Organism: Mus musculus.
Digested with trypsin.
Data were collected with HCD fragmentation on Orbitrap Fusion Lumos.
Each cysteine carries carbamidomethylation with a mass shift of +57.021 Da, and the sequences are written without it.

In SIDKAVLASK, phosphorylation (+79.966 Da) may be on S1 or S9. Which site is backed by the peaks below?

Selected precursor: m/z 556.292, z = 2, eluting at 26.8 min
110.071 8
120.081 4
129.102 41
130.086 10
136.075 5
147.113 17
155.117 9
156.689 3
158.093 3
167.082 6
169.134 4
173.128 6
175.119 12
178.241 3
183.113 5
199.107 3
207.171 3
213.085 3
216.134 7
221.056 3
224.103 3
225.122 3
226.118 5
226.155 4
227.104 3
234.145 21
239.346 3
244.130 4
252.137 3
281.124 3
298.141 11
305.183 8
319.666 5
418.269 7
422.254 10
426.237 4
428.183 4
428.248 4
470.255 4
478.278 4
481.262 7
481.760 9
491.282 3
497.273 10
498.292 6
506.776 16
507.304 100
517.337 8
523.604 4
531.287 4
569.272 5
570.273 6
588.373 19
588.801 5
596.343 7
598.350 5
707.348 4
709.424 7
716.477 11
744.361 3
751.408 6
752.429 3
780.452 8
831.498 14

S1 fits y2+ at 234.145, y6+ at 588.373 and y8+ at 831.498; the alternative, S9, fails to. Modification site S1, peptide S(ph)IDKAVLASK.

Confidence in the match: almost certain
Fragment assignments:
| m/z | ion |
|---|---|
| 129.102 | y1-H2O+ |
| 130.086 | y1-NH3+ |
| 147.113 | y1+ |
| 183.113 | b2-H3PO4+ |
| 216.134 | y2-H2O+ |
| 234.145 | y2+ |
| 244.130 | int(DK) |
| 298.141 | b3-H3PO4+ |
| 305.183 | y3+ |
| 418.269 | y4+ |
| 426.237 | b4-H3PO4+ |
| 497.273 | b5-H3PO4+ |
| 507.304 | prec-H3PO4++ |
| 517.337 | y5+ |
| 588.373 | y6+ |
| 596.343 | b6-H3PO4+ |
| 709.424 | b7-H3PO4+ |
| 716.477 | y7+ |
| 780.452 | b8-H3PO4+ |
| 831.498 | y8+ |